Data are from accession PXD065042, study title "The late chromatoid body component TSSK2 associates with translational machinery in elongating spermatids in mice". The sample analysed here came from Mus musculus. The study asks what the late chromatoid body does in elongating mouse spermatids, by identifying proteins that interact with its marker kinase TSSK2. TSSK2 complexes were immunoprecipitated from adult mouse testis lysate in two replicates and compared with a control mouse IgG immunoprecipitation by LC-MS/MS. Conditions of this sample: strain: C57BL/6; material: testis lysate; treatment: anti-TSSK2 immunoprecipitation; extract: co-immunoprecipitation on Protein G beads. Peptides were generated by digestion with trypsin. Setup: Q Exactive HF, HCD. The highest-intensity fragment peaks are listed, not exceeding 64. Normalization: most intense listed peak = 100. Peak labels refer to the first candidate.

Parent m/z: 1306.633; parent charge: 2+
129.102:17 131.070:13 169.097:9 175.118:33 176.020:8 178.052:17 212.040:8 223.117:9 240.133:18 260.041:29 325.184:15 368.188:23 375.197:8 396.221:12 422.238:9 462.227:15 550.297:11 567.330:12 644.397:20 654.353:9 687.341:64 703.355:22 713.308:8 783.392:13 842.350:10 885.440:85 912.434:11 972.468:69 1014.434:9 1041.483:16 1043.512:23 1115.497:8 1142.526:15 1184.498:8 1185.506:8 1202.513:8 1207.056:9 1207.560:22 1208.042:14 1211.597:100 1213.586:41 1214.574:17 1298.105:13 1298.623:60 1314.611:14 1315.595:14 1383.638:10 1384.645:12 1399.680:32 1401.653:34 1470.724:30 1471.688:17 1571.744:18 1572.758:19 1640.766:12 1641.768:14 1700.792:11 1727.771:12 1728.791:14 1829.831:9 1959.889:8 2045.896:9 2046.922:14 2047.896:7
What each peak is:
175.118	y1 +R
375.197	y3 +AE
462.227	y4 +S
687.341	y6 +PQ
885.440	y8 +PT
972.468	y9 +S
1043.512	y10 +A
1211.597	y12 +PA
1298.623	y13 +S
1399.680	y14 +T
1470.724	y15 +A
1571.744	y16 +T
1700.792	y17 +E
1829.831	y18 +E
2045.896	y20 +SE
1207.056	y24^2
567.330	b6
654.353	b7 +S
783.392	b8 +E
912.434	b9 +E
1041.483	b10 +E
1142.526	b11 +T
1213.586	b12 +A
1314.611	b13 +T
1401.653	b14 +S
1640.766	b17 +PAA
422.238	b5-NH3
550.297	b6-NH3
1383.638	b14-H2O
1298.105	precursor-NH3^2
169.097	int. PA
240.133	int. PAA
368.188	int. PAAQ
1207.560	y24^2 iso1
1384.645	b14-H2O iso1
1572.758	y16 iso1
1641.768	b17 iso1
Best candidate: AKPAAQSEEETATSPAASPTPQSAER, 0.90
Mods: none | Calculated mass: 2611.2362 Da | Backbone bonds with an ion: 17 of 25 | Protein: Eukaryotic translation initiation factor 3 subunit B (Eif3b, Q8JZQ9) | Organism: Mus musculus | Neutral mass: 2611.251 Da